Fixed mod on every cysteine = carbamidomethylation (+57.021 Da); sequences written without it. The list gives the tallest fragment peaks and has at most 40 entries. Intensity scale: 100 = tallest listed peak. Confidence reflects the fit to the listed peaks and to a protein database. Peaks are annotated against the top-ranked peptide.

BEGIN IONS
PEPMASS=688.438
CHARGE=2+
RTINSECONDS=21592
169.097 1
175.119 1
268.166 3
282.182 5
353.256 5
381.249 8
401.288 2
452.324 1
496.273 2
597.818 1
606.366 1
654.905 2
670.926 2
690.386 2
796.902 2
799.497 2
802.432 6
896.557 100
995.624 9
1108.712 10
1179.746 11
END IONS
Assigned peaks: 175.119 -> y1 +R, 401.288 -> y3 +LL, 799.497 -> y7, 896.557 -> y8 +P, 995.624 -> y9 +V, 1108.712 -> y10 +L, 1179.746 -> y11 +A, 268.166 -> b3 +VPA, 381.249 -> b4 +L, 353.256 -> a4, 169.097 -> int(PA), 282.182 -> int(PAL), 496.273 -> int(PAVLD)
Call: VPALVPAVLDLLR
Match confidence: very high
Runners-up: nothing close
Modified residues: none | Chemical formula: C65H114N16O16 | Intensity explained: 90% | Backbone bonds with an ion: 7 of 12 | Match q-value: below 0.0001 | Protein: Uncharacterized protein (BN1205_041310, V4ZDF1) | Protein positions: 995-1007 | Precursor neutral mass: 1374.861 Da

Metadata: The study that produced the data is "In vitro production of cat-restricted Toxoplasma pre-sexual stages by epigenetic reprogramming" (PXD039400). The study's record names Homo sapiens and Toxoplasma gondii RH. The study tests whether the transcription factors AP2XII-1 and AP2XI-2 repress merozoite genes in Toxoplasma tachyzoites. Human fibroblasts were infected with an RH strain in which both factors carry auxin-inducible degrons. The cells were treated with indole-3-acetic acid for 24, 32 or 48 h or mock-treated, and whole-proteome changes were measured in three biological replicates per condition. Recorded for this sample: strain: RH AP2XII-1 mAID / AP2XI-2 mAID; material: infected human foreskin fibroblast cells; genotype: AP2XII-1 and AP2XI-2 conditional double knockdown (auxin-inducible degron); treatment: indole-3-acetic acid (AP2 depletion); time: 48 h; medium: DMEM with 10% fetal bovine serum. The protease here was trypsin. Run on Q Exactive HF.